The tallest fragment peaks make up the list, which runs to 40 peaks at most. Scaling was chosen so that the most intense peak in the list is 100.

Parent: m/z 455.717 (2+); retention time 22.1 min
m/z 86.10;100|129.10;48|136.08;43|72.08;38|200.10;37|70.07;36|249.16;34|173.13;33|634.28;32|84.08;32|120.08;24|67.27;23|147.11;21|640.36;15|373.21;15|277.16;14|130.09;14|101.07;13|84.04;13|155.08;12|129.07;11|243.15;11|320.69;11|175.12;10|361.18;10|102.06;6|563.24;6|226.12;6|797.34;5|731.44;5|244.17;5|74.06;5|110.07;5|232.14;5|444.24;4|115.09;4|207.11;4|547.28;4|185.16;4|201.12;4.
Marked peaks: y_1 +R at 175.12 | y_2 +G at 232.14 | y_3 +E at 361.18 | y_5 +SD at 563.24 | y_6 +A at 634.28 | y_7 +Y at 797.34 | b_2 +IY at 277.16 | a_2 at 249.16 | immonium E-18 at 84.04 | immonium L/I at 86.10 | immonium E at 102.06 | immonium Y at 136.08
Proposed peptide: IYASDEGR (prob. 0.99)
Modifications: none; Monoisotopic mass: 909.4192 Da; Matched intensity: 38%; Order taken from the database: S4-D5

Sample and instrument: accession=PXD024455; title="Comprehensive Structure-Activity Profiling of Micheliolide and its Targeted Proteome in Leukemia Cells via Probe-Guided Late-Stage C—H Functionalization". Origin (species): Homo sapiens. Conditions of this sample: strain: M9-ENL1; material: cell lysate; extract: neutravidin pull-down with biotinylated micheliolide probe. The digesting enzyme was trypsin. Spectra from Q Exactive Plus, fragmentation method HCD.